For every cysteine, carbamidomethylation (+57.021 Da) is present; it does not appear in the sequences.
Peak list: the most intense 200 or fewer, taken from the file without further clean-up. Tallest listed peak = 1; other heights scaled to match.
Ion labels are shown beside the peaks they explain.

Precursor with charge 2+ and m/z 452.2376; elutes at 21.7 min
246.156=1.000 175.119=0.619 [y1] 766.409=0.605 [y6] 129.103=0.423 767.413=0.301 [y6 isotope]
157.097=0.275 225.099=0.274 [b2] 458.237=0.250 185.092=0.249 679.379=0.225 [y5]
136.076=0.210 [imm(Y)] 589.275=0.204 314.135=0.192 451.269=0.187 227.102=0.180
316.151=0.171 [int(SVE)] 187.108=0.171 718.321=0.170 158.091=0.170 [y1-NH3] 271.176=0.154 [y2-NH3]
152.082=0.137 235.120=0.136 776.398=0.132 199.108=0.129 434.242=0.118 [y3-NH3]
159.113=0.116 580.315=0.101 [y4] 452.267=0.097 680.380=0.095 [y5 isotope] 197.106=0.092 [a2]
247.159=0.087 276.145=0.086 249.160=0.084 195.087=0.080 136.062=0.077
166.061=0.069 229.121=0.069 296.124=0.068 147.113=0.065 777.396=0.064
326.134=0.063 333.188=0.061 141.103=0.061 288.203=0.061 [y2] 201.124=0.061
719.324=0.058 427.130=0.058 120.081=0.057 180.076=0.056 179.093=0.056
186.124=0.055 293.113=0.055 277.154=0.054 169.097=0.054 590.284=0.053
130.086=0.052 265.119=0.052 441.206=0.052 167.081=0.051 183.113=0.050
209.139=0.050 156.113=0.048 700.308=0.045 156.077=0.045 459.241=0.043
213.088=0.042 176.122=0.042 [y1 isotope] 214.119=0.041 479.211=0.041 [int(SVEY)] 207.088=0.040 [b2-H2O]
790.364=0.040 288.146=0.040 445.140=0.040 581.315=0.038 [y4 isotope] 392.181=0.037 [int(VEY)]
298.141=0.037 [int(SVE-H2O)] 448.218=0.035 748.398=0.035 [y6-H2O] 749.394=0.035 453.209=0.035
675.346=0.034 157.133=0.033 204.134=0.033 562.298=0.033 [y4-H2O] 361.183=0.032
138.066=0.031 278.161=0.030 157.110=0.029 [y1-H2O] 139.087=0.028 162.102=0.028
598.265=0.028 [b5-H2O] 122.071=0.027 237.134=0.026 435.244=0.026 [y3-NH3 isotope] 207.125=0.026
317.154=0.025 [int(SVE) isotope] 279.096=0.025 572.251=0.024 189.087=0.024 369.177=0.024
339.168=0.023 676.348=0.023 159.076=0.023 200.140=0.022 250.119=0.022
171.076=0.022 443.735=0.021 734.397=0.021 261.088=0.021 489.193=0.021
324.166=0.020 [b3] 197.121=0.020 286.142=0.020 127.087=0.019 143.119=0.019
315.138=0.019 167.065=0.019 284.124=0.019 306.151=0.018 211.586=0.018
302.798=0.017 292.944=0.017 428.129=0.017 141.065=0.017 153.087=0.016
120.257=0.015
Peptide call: HSVEYLR
Conf.: 99%
Mods: none
Molecular formula: C40H62N12O12
Theoretical neutral mass: 902.4610 Da

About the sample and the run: Species listed for the study: Candida albicans and Proteus mirabilis HI4320. Pellets were bead-beaten in SDS lysis buffer; supernatants were concentrated on C4 SPE. Proteins were reduced, alkylated, acetone-precipitated and digested with trypsin/LysC. Nano-LC on a 50 cm C18 column, positive ESI, Q Exactive HF data-dependent Top15 HCD, label-free. Conditions of this sample: strain: HI4320; medium: KBM cell culture medium; treatment: none (unconditioned medium); time: 5 h. Enzyme used for proteolysis: trypsin. The data come from Q Exactive HF.